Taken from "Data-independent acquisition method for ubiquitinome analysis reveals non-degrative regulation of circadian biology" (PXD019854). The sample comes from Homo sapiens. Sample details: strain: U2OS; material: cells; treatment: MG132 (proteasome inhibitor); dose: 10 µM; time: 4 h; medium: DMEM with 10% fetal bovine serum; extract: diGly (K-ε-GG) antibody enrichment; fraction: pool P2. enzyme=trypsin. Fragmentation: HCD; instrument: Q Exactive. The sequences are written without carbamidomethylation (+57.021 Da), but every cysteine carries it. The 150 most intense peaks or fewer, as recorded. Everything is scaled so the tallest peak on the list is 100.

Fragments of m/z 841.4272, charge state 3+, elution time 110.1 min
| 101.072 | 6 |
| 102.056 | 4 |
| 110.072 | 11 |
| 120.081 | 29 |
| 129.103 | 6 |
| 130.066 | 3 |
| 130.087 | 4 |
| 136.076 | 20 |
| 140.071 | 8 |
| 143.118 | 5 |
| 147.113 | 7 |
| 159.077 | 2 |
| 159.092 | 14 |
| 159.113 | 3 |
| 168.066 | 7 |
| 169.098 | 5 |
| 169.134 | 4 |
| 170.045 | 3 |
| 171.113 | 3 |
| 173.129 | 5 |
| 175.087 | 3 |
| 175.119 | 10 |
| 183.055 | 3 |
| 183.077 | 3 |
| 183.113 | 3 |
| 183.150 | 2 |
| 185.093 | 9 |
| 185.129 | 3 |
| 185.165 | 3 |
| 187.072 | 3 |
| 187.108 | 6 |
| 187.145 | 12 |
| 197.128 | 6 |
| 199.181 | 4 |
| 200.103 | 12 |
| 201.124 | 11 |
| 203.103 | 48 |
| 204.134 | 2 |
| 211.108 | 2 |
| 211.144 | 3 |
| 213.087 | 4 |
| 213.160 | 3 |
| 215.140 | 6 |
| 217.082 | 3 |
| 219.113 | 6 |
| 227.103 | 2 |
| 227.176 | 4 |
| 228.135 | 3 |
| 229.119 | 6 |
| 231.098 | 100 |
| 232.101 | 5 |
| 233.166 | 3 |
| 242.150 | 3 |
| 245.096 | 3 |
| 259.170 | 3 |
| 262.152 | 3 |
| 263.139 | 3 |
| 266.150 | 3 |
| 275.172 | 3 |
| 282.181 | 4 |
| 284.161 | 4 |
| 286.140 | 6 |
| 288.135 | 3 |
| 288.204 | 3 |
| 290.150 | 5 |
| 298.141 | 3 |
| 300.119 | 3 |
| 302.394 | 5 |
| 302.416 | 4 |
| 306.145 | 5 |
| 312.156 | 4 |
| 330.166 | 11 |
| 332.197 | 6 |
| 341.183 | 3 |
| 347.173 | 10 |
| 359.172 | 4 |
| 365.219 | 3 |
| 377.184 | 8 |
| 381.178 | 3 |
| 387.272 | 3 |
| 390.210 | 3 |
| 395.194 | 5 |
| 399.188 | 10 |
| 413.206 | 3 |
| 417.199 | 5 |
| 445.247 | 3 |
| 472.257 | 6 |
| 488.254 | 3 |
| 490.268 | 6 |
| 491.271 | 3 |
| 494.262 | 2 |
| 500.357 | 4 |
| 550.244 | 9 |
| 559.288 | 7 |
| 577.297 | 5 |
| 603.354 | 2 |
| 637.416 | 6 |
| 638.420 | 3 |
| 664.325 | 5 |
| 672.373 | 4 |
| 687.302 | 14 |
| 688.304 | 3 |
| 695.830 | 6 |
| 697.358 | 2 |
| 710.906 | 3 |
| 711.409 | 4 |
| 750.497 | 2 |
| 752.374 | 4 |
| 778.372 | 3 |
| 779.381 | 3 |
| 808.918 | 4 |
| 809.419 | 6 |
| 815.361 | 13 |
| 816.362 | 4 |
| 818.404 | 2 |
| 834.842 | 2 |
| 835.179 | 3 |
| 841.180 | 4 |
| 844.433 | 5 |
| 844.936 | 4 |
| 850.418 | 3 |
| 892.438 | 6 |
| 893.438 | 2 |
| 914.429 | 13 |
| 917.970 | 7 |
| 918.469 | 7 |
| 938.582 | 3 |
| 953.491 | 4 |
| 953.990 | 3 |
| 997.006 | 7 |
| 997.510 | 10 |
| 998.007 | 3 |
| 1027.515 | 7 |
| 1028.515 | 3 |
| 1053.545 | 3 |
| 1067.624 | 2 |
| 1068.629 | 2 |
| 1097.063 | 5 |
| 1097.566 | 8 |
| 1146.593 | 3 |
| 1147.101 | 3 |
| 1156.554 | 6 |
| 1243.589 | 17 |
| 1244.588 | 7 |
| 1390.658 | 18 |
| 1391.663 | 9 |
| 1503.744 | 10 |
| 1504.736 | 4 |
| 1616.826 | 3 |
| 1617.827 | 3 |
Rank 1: TEVSLSAFALLFSELVQHCQSR
Chance of being right: 99%
Next best: none close
Modified residues: only the fixed ones | Formula: C111H176N30O35S | Calculated mass: 2521.2635 Da | Precursor mass error: -1.5 ppm | Backbone bonds with an ion: 20 of 21 | Species: Homo sapiens | Measured neutral mass: 2521.260 Da
Identified fragments: 101.07 -> Q immonium, 102.06 -> E immonium, 110.07 -> H immonium, 120.08 -> F immonium, 159.08 -> internal SA, 159.11 -> internal VS-CO, 169.10 -> internal VS-H2O, 173.13 -> internal SL-CO, 175.12 -> y1, 183.11 -> internal SL-H2O, 185.13 -> internal AL, 185.17 -> internal LV-CO, 187.11 -> internal VS, 199.18 -> internal LL-CO, 201.12 -> internal SL, 203.10 -> a2, 211.11 -> internal EV-H2O, 213.09 -> b2-H2O, 213.16 -> internal LV, 217.08 -> internal SE, 219.11 -> internal AF, 227.18 -> internal LL, 228.14 -> internal VQ, 229.12 -> internal EV, 231.10 -> b2, 232.10 -> b2 M+1, 262.15 -> y2, 288.14 -> internal SAF-H2O, 290.15 -> internal AFA, 306.15 -> internal SAF, 312.16 -> b3-H2O, 330.17 -> b3, 332.20 -> internal FAL, 377.18 -> internal SAFA, 390.21 -> y3, 399.19 -> b4-H2O, 417.20 -> b4, 550.24 -> y4, 687.30 -> y5, 688.30 -> y5 M+1, 695.83 -> y11++, 752.37 -> y12++, 808.92 -> y13++, 809.42 -> y13++ M+1, 815.36 -> y6, 816.36 -> y6 M+1, 844.43 -> y14++, 844.94 -> y14++ M+1, 914.43 -> y7, 917.97 -> y15++, 918.47 -> y15++ M+1, 953.49 -> y16++, 953.99 -> y16++ M+1, 997.01 -> y17++, 997.51 -> y17++ M+1, 998.01 -> y17++ M+2, 1027.52 -> y8, 1028.52 -> y8 M+1, 1053.55 -> y18++, 1097.06 -> y19++, 1097.57 -> y19++ M+1, 1146.59 -> y20++, 1147.10 -> y20++ M+1, 1156.55 -> y9, 1243.59 -> y10, 1244.59 -> y10 M+1, 1390.66 -> y11, 1391.66 -> y11 M+1, 1503.74 -> y12, 1504.74 -> y12 M+1, 1616.83 -> y13, 1617.83 -> y13 M+1